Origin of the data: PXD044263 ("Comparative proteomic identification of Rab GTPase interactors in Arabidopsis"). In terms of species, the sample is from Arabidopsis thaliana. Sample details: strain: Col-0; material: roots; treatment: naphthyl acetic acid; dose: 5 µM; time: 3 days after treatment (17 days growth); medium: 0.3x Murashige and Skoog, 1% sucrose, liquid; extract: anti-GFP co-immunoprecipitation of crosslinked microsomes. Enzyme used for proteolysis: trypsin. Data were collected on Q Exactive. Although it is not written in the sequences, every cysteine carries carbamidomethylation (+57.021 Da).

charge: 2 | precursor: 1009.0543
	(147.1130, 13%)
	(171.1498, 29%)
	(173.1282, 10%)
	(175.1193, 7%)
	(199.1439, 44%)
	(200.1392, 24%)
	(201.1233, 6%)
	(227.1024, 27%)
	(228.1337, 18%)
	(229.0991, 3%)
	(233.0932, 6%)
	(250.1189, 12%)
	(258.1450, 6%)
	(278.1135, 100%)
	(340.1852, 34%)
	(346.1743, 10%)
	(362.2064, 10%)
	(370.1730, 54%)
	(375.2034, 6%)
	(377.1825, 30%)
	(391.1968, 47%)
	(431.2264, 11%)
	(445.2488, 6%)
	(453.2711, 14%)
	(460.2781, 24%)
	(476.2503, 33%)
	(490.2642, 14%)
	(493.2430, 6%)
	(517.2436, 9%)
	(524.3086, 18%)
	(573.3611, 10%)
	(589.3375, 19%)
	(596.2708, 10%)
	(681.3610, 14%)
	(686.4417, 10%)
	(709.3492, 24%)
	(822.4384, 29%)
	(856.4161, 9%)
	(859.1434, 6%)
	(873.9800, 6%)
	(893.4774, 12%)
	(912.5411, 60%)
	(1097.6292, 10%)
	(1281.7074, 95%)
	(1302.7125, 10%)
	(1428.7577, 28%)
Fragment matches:
y1: 147.1130
y4: 460.2781
y5: 573.3611
y6: 686.4417
y8: 912.5411
y10: 1097.6292
y12: 1281.7074
y13: 1428.7577
b2: 199.1439
b3: 362.2064
b4: 476.2503
b5: 589.3375
y2-18: 258.1450
a2: 171.1498
internal-PEL: 340.1852
internal-PSGQ: 370.1730
internal-NIF: 375.2034
internal-VYN: 377.1825
internal-YNI: 391.1968
internal-PELI: 453.2711
internal-VYNI: 490.2642
internal-PELIA: 524.3086
internal-PSGQPE: 596.2708
Proposed sequence: VVYNIFPSGQPELIALEK [0.99]
Chemical formula: C95H149N21O27
Mass error: +0.4 ppm
Matched intensity: 63%
Cleavages seen: 11 of 17
Neutral mass: 2016.094 Da
Residues the ladder does not order: P7-S8, G9-Q10, P11-E12, A15-E17